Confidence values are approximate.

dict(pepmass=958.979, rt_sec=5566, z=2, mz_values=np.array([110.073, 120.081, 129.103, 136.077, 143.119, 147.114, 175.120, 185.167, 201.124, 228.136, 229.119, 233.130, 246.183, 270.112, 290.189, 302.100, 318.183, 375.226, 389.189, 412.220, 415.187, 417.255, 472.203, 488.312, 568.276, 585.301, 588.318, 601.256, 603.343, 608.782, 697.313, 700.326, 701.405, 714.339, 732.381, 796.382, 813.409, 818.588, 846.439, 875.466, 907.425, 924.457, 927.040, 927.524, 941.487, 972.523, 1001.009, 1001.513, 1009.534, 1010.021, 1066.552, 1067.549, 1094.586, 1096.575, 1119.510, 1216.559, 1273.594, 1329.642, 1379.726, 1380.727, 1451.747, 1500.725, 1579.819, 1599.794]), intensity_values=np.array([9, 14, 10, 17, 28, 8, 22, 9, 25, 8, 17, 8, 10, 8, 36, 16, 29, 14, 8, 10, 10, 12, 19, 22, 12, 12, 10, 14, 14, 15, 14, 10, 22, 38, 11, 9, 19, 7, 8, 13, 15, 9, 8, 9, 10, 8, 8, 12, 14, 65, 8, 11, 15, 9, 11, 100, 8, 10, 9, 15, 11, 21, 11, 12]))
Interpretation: (cam)-LFVGNLPPDITEEEMR (0.35)
Observed mass: 1915.943 Da
Fragment annotation: y1 at 175.120, y7 at 907.425, y9 at 1119.510, y10 at 1216.559, y10^2+ at 608.782, y11 at 1329.642, y13 at 1500.725, y14 at 1599.794, b2 at 318.183, b3 at 417.255, b5 at 588.318, b6 at 701.405, a1 at 143.119, a2 at 290.189, F immonium at 120.081

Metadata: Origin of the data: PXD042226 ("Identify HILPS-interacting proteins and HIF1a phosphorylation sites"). The specimen is from Homo sapiens. The sample: material: RNA pull-down eluate; treatment: bait: biotinylated sense HILPS RNA. The peptides come from proteins digested with trypsin. MS instrument: Q Exactive | fragmentation: HCD.